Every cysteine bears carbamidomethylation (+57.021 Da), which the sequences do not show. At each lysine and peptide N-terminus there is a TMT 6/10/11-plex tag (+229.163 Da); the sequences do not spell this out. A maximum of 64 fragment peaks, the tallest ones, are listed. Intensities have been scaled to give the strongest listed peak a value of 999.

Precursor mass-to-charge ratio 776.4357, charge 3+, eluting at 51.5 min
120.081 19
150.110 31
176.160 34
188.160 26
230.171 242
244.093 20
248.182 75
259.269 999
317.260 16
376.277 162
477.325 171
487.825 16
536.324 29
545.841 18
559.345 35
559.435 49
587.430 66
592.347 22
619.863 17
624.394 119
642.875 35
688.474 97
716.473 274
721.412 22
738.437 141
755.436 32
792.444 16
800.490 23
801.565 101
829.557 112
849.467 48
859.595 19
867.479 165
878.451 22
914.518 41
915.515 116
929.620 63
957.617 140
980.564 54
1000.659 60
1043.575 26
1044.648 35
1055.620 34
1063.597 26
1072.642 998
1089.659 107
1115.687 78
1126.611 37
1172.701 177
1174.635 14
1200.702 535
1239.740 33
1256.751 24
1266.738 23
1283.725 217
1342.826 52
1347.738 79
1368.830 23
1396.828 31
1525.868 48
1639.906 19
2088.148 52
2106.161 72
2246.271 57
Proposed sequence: KEIQDQM(ox)IENFTK
Confidence: high, 99%
Alternative assignments: none in contention
Modifications: oxidation on M7; Calculated monoisotopic mass: 2326.2811 Da; Precursor mass error: +1.8 ppm; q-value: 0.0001; Taxon: Bacillus subtilis; Residues whose order the peaks leave open: none
Explained peaks:
120.081 19 imm(F)
150.110 31 unassigned
176.160 34 unassigned
188.160 26 unassigned
230.171 242 tag ion
244.093 20 internal QD
248.182 75 unassigned
259.269 999 unassigned
317.260 16 unassigned
376.277 162 y1
477.325 171 y2
487.825 16 unassigned
536.324 29 unassigned
545.841 18 unassigned
559.345 35 unassigned
559.435 49 a1
587.430 66 b1
592.347 22 b6-NH3²⁺
619.863 17 unassigned
624.394 119 y3
642.875 35 unassigned
688.474 97 a2
716.473 274 b2
721.412 22 y4-NH3
738.437 141 y4
755.436 32 unassigned
792.444 16 unassigned
800.490 23 unassigned
801.565 101 a3
829.557 112 b3
849.467 48 y5-H2O
859.595 19 unassigned
867.479 165 y5
878.451 22 unassigned
914.518 41 unassigned
915.515 116 unassigned
929.620 63 a4
957.617 140 b4
980.564 54 y6
1000.659 60 unassigned
1043.575 26 unassigned
1044.648 35 a5
1055.620 34 b5-NH3
1063.597 26 y7-CH4SO
1072.642 998 b5
1089.659 107 unassigned
1115.687 78 unassigned
1126.611 37 unassigned
1172.701 177 a6
1174.635 14 unassigned
1200.702 535 b6
1239.740 33 unassigned
1256.751 24 unassigned
1266.738 23 unassigned
1283.725 217 unassigned
1342.826 52 unassigned
1347.738 79 b7
1368.830 23 unassigned
1396.828 31 b8-CH4SO
1525.868 48 b9-CH4SO
1639.906 19 b10-CH4SO
2088.148 52 unassigned
2106.161 72 unassigned
2246.271 57 unassigned

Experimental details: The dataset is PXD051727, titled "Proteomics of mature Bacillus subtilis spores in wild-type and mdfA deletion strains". The sample under study is from Bacillus subtilis PY79. The digest was prepared with trypsin. Spectra from Orbitrap Fusion.